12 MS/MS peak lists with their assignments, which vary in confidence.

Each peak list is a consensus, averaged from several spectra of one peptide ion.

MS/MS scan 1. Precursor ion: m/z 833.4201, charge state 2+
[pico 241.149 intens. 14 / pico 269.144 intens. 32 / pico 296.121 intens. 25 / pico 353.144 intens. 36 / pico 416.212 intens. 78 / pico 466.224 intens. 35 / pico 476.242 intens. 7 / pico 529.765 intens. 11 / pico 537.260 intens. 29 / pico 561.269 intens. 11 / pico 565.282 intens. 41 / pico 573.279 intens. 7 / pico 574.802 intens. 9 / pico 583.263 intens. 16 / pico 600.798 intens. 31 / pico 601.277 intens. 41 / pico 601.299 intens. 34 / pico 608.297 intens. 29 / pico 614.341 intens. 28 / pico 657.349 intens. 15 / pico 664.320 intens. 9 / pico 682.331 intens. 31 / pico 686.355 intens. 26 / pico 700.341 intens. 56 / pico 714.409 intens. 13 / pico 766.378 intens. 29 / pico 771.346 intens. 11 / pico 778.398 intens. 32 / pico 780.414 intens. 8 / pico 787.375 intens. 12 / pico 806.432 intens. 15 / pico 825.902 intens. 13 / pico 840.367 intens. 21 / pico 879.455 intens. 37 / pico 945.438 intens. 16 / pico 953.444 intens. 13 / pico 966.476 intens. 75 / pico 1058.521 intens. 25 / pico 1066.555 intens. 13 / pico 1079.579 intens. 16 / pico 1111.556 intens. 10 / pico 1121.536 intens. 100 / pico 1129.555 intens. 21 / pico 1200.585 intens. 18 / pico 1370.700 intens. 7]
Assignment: ETADALVSTGLAALGYN (high)
Calculated monoisotopic mass: 1664.8257 Da | Bonds covered: 10 of 16
Fragment ions: 296.121 y2 | 353.144 y3 | 466.224 y4 | 537.260 y5 | 573.279 a6 | 583.263 b6-H2O | 601.277 b6 | 608.297 y6 | 682.331 b7-H2O | 700.341 b7 | 778.398 y8 | 787.375 b8 | 879.455 y9 | 945.438 b10 | 966.476 y10 | 1058.521 b11 | 1111.556 b12-H2O | 1129.555 b12 | 1200.585 b13 | 1370.700 b15

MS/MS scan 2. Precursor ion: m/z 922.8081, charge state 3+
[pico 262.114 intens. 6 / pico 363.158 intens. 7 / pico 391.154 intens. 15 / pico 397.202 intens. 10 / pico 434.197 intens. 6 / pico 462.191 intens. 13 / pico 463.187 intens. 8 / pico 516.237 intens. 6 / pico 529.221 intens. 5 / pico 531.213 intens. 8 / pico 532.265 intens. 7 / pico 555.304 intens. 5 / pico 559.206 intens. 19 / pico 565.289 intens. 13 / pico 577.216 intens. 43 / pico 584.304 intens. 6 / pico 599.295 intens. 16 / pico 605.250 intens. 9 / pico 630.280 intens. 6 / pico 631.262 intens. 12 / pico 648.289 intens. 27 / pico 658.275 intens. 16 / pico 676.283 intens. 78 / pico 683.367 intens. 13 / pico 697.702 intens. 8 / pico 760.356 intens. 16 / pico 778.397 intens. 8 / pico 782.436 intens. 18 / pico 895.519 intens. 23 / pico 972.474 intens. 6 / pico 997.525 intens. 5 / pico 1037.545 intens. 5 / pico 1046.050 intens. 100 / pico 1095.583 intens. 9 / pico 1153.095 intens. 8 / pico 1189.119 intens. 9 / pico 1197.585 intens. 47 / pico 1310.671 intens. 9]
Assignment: GGFEADVPGLESVVVIPGAGHFVQQEK (fairly high)
Calculated monoisotopic mass: 2765.4024 Da | Bonds covered: 11 of 26
Fragment ions: 262.114 b3 | 363.158 a4 | 391.154 b4 | 397.202 internal PGLE | 434.197 a5 | 462.191 b5 | 463.187 b5 isotope | 532.265 y4 | 559.206 b6-H2O | 577.216 b6 | 599.295 y11++ | 648.289 a7 | 658.275 b7-H2O | 676.283 b7 | 778.397 y6 | 972.474 y8 | 997.525 y19++ | 1037.545 y20-NH3++ | 1046.050 y20++ | 1095.583 y21++ | 1153.095 y22++ | 1197.585 y11 | 1310.671 y12

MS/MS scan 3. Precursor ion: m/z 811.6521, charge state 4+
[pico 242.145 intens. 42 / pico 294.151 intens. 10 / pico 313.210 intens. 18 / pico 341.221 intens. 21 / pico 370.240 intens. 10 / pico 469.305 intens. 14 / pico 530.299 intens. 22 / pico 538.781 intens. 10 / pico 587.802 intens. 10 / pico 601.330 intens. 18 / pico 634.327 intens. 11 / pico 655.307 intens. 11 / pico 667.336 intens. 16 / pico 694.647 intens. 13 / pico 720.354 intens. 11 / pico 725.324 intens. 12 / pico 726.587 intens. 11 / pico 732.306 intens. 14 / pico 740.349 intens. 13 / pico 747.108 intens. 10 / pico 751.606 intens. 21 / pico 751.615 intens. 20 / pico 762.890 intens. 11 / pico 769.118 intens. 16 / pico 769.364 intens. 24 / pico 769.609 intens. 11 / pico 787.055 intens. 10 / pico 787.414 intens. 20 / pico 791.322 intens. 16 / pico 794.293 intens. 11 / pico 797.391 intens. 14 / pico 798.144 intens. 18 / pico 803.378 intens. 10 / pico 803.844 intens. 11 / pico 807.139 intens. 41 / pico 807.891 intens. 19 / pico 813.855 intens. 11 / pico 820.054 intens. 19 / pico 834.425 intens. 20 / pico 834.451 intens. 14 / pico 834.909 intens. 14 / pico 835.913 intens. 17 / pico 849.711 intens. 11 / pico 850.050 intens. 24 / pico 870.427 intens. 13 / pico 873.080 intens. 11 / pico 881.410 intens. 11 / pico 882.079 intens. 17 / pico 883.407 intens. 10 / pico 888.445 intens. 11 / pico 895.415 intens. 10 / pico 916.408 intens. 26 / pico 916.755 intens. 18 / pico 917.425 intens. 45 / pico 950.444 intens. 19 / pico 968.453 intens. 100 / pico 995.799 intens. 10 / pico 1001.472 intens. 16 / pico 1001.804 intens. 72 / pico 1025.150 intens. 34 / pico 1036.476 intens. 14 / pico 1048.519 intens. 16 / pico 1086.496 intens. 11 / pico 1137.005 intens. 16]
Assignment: GLAVGVTVHHTTC[+57.0215]DGAGSTHFLHTWAAAAAAR (fairly high)
Calculated monoisotopic mass: 3242.5792 Da | Bonds covered: 15 of 31
Fragment ions: 242.145 b3 | 341.221 b4 | 530.299 y6 | 601.330 y7 | 634.327 y12-H2O++ | 667.336 b13++ | 740.349 b22+++ | 769.118 y30++++ | 769.364 y30++++ isotope | 769.609 y30++++ 2nd isotope | 787.414 y8 | 797.391 y15-NH3++ | 807.139 precursor-H2O++++ | 834.425 y16++ | 834.451 b9 | 849.711 y24+++ | 850.050 y24+++ isotope | 870.427 y9-H2O | 888.445 y9 | 916.408 y26+++ | 916.755 y26+++ isotope | 968.453 y28+++ | 1001.472 y29+++ | 1025.150 y30+++ | 1086.496 y21++ | 1137.005 y22++

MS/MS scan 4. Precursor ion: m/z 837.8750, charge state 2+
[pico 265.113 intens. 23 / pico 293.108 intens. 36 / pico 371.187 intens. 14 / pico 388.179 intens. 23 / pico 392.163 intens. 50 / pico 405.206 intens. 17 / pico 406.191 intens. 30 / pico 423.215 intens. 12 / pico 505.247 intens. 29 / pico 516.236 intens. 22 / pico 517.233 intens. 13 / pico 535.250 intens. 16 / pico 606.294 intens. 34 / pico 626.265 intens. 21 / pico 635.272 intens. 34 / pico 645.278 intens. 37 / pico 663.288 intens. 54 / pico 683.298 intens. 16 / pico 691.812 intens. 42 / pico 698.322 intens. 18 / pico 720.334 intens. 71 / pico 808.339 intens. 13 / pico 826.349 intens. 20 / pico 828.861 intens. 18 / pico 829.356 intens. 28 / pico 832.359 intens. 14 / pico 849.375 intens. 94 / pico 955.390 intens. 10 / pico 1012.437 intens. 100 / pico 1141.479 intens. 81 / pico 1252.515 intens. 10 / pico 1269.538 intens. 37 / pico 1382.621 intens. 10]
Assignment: EYLQEYENTIC[+57.0215]GR (high)
Calculated monoisotopic mass: 1673.7355 Da | Bonds covered: 9 of 12
Fragment ions: 265.113 a2 | 293.108 b2 | 371.187 internal LQE | 388.179 b3-H2O | 392.163 y3 | 405.206 internal YLQ | 406.191 b3 | 505.247 y4 | 516.236 b4-H2O | 517.233 b4-H2O isotope | 606.294 y5 | 626.265 y10-H2O++ | 635.272 y10++ | 645.278 b5-H2O | 663.288 b5 | 683.298 y11-NH3++ | 691.812 y11++ | 720.334 y6 | 808.339 b6-H2O | 826.349 b6 | 828.861 precursor-H2O++ | 829.356 precursor-NH3++ | 849.375 y7 | 955.390 b7 | 1012.437 y8 | 1141.479 y9 | 1252.515 y10-NH3 | 1269.538 y10 | 1382.621 y11

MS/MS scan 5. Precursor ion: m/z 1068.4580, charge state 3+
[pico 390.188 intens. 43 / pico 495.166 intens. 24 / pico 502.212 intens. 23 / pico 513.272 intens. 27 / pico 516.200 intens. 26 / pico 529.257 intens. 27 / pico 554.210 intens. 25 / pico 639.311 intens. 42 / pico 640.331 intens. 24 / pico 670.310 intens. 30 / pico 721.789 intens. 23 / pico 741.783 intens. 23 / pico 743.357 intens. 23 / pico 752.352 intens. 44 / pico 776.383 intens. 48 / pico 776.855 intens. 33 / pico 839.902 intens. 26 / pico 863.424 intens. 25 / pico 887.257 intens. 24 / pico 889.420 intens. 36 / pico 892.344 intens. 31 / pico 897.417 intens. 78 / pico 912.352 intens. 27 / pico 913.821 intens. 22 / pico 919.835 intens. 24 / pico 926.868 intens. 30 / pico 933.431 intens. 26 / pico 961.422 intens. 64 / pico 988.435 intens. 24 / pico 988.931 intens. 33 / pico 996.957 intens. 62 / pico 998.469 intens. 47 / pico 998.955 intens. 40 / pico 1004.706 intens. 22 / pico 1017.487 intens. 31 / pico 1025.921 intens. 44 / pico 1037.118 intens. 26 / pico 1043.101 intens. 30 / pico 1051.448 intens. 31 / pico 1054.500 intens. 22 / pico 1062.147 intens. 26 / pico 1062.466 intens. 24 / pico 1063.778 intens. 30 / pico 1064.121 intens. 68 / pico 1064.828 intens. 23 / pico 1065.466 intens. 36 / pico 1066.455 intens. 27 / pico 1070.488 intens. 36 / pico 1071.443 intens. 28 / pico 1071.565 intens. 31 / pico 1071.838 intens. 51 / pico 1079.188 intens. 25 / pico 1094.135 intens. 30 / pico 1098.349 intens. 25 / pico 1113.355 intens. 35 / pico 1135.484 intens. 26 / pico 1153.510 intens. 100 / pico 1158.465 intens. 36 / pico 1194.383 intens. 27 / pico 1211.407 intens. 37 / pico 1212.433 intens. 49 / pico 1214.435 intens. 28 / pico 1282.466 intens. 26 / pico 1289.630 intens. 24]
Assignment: EMDDDDYDVIAENQQGLVDNQSAFTNEK (low)
Fragment ions: 390.188 y3 | 839.902 y15++ | 961.422 y17++ | 988.435 y18-NH3++ | 988.931 y18-NH3++ isotope | 996.957 y18++ | 1062.466 precursor-H2O+++ | 1098.349 b9 | 1135.484 y10-H2O | 1153.510 y10 | 1211.407 b10 | 1282.466 b11

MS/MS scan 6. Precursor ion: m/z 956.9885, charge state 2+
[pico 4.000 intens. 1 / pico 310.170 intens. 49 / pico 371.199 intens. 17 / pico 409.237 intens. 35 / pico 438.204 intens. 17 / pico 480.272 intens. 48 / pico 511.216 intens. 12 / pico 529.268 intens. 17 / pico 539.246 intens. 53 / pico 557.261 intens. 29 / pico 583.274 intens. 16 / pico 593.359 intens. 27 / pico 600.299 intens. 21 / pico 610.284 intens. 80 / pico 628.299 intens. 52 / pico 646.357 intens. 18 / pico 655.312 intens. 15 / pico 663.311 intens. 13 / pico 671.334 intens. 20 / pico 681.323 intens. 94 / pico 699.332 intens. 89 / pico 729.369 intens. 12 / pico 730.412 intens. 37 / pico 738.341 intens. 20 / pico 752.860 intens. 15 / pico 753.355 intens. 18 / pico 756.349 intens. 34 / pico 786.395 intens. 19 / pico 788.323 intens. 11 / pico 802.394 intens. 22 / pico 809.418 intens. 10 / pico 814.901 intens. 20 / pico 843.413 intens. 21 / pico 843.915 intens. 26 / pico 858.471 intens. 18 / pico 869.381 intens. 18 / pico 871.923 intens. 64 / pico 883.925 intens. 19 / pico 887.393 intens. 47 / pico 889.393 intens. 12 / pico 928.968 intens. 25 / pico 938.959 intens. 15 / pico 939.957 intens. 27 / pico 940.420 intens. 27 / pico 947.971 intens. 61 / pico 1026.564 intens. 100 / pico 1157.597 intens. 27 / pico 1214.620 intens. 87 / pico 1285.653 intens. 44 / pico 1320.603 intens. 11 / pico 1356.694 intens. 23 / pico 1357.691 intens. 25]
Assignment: GLGGGGGTAAGMAPGAHLAVYK (high)
Calculated monoisotopic mass: 1911.9625 Da | Bonds covered: 17 of 21
Fragment ions: 310.170 y2 | 409.237 y3 | 438.204 b7-H2O | 480.272 y4 | 529.268 a8 | 539.246 b8-H2O | 557.261 b8 | 593.359 y5 | 600.299 a9 | 610.284 b9-H2O | 628.299 b9 | 671.334 a10 | 681.323 b10-H2O | 699.332 b10 | 729.369 y15++ | 730.412 y6 | 738.341 b11-H2O | 752.860 b19++ | 753.355 b19++ isotope | 756.349 b11 | 786.395 y17++ | 802.394 b20++ | 814.901 y18++ | 843.413 y19++ | 843.915 y19++ isotope | 858.471 y8 | 869.381 b12-H2O | 871.923 y20++ | 883.925 b21++ | 887.393 b12 | 940.420 b13-H2O | 947.971 precursor-H2O++ | 1026.564 y10 | 1157.597 y11 | 1214.620 y12 | 1285.653 y13 | 1320.603 b17 | 1356.694 y14 | 1357.691 y14 isotope

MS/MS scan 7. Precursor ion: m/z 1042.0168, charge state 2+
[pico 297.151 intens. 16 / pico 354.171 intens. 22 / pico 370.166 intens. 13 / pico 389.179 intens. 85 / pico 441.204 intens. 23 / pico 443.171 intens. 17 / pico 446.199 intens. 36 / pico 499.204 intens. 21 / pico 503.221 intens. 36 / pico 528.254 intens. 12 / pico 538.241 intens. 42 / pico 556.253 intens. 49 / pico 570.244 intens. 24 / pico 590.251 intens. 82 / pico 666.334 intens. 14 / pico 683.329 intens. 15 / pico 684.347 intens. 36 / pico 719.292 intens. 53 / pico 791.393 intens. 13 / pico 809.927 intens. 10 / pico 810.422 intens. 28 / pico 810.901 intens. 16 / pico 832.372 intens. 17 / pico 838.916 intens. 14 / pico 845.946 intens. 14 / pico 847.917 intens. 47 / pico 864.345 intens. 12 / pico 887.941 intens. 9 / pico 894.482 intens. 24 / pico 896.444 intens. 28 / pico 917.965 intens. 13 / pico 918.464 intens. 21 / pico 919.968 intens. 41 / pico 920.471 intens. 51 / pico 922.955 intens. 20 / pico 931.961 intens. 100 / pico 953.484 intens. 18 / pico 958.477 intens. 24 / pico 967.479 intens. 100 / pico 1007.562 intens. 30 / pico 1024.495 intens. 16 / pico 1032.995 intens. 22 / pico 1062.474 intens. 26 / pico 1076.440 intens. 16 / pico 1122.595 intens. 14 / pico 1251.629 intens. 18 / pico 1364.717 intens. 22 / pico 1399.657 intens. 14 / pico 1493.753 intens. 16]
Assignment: EDPTLKPILDEIESGGPAAM (high)
Calculated monoisotopic mass: 2082.0191 Da | Bonds covered: 16 of 19
Fragment ions: 297.151 internal GPAA | 389.179 y4 | 443.171 b4 | 446.199 y5 | 503.221 y6 | 528.254 a5 | 538.241 b5-H2O | 556.253 b5 | 590.251 y7 | 666.334 b6-H2O | 684.347 b6 | 719.292 y8 | 832.372 y9 | 838.916 b16-H2O++ | 847.917 b16++ | 894.482 b8 | 896.444 b17++ | 919.968 y18++ | 920.471 y18++ isotope | 922.955 b18-H2O++ | 931.961 b18++ | 958.477 b19-H2O++ | 967.479 b19++ | 1007.562 b9 | 1032.995 precursor-H2O++ | 1076.440 y11 | 1122.595 b10 | 1251.629 b11 | 1364.717 b12 | 1399.657 y14 | 1493.753 b13

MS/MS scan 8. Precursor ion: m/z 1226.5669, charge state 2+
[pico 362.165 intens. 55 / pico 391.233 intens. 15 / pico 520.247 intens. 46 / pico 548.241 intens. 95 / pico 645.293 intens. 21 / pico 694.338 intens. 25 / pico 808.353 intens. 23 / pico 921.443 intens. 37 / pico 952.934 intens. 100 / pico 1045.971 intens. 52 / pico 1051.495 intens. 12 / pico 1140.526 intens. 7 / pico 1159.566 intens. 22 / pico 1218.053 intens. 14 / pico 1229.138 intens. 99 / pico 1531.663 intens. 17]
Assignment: FDVWPYLETYTEDVSSEIMK (fairly high)
Calculated monoisotopic mass: 2451.1192 Da | Bonds covered: 7 of 19
Fragment ions: 362.165 b3 | 391.233 y3 | 520.247 a4 | 548.241 b4 | 645.293 b5 | 694.338 y6 | 808.353 b6 | 921.443 b7 | 952.934 y16++ | 1045.971 y17++ | 1218.053 precursor-NH3++ | 1531.663 y13

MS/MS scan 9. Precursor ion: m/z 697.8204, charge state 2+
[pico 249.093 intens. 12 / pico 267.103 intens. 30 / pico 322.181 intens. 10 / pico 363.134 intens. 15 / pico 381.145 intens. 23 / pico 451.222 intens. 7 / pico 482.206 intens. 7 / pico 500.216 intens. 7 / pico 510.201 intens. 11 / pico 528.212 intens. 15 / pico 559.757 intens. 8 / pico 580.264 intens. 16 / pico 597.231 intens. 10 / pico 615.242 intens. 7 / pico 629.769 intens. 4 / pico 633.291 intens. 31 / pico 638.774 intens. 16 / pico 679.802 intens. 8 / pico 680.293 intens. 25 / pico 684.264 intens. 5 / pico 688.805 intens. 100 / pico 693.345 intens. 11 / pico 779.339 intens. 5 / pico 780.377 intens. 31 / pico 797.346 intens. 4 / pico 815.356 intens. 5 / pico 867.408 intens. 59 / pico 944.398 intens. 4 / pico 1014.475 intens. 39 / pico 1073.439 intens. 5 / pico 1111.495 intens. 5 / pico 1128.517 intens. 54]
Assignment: EHNFSSIEEFR (high)
Calculated monoisotopic mass: 1393.6262 Da | Bonds covered: 9 of 10
Fragment ions: 249.093 b2-H2O | 267.103 b2 | 322.181 y2 | 363.134 b3-H2O | 381.145 b3 | 451.222 y3 | 500.216 a4 | 510.201 b4-H2O | 528.212 b4 | 580.264 y4 | 597.231 b5-H2O | 615.242 b5 | 633.291 y10++ | 684.264 b6-H2O | 688.805 precursor-H2O++ | 693.345 y5 | 780.377 y6 | 797.346 b7-H2O | 815.356 b7 | 867.408 y7 | 944.398 b8 | 1014.475 y8 | 1073.439 b9 | 1111.495 y9-NH3 | 1128.517 y9

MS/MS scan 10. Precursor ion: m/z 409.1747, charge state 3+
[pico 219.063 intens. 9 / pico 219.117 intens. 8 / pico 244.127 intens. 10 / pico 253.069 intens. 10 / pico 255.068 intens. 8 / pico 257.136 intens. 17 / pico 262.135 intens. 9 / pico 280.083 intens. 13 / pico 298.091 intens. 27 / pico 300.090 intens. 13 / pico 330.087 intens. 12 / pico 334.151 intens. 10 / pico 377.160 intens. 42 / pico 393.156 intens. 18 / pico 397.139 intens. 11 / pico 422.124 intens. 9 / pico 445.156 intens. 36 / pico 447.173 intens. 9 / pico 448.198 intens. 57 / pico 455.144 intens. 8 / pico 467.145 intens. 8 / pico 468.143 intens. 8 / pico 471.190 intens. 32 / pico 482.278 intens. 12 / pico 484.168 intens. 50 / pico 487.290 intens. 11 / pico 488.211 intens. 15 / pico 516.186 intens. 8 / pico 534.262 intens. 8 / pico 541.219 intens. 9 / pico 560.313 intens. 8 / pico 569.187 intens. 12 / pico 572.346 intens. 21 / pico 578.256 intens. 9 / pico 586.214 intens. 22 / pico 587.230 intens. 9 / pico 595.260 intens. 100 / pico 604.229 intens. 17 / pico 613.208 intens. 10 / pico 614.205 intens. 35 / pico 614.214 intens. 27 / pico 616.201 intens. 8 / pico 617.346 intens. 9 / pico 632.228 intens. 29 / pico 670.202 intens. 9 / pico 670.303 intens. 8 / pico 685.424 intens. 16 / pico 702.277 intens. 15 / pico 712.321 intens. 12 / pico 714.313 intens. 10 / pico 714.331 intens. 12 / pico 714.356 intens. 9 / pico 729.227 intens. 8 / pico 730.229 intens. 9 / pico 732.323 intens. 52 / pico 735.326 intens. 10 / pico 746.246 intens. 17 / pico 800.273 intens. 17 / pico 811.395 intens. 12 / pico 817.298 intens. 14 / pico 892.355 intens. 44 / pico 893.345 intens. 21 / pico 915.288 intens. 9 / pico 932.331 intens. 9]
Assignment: FWC[+57.0215]HFADDK (high)
Calculated monoisotopic mass: 1224.5022 Da | Bonds covered: 6 of 8
Fragment ions: 244.127 y2-H2O | 262.135 y2 | 334.151 b2 | 377.160 y3 | 445.156 internal C[+57.0215]HF | 448.198 y4 | 471.190 internal HFAD | 484.168 internal WC[+57.0215]H | 595.260 y5 | 714.313 y6-H2O | 732.323 y6 | 892.355 y7 | 893.345 y7 isotope

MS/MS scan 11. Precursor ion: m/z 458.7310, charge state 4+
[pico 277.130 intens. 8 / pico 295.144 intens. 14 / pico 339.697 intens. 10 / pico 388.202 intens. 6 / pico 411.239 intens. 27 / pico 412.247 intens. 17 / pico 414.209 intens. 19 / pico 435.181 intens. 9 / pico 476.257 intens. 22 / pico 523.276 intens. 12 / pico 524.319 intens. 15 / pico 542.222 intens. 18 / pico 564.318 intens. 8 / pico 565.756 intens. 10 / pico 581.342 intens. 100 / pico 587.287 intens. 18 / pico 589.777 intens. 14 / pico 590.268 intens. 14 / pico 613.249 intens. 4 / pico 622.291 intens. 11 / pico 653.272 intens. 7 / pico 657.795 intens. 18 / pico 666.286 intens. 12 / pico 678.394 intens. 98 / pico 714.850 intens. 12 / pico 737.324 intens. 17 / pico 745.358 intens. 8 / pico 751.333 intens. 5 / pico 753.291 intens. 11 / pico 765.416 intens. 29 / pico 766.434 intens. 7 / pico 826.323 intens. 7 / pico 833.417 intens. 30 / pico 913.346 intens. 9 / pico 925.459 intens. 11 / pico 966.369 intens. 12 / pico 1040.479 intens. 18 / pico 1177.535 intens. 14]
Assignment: GLAYLHHDC[+57.0215]SPGIVHR (high)
Calculated monoisotopic mass: 1830.8948 Da | Bonds covered: 9 of 15
Fragment ions: 295.144 y2-NH3 | 339.697 y6++ | 388.202 internal LHH | 411.239 y3 | 414.209 internal YLH | 524.319 y4 | 564.318 y5-NH3 | 581.342 y5 | 657.795 y11++ | 678.394 y6 | 765.416 y7 | 925.459 y8 | 1040.479 y9 | 1177.535 y10

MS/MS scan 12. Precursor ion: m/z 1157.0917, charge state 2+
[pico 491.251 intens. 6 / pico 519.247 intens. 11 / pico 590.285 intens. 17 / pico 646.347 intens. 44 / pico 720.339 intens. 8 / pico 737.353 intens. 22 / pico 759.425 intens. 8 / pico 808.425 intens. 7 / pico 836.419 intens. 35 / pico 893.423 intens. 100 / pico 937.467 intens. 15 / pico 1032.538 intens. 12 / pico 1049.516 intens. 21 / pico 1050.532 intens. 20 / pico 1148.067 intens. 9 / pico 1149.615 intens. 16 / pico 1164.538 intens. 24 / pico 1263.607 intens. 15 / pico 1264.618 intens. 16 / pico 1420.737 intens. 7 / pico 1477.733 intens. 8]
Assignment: GQGIYAFVTLVDGVPYSEELR (fairly high)
Calculated monoisotopic mass: 2312.1689 Da | Bonds covered: 9 of 20
Fragment ions: 491.251 a5 | 519.247 b5 | 590.285 b6 | 737.353 b7 | 808.425 a8 | 836.419 b8 | 893.423 y7 | 937.467 b9 | 1032.538 b10-H2O | 1049.516 y9 | 1050.532 y9 isotope | 1148.067 precursor-H2O++ | 1149.615 b11 | 1164.538 y10 | 1263.607 y11 | 1264.618 y11 isotope | 1420.737 b14 | 1477.733 y13

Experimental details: Organism(s): Zea mays. MS2 fragmentation method: CID.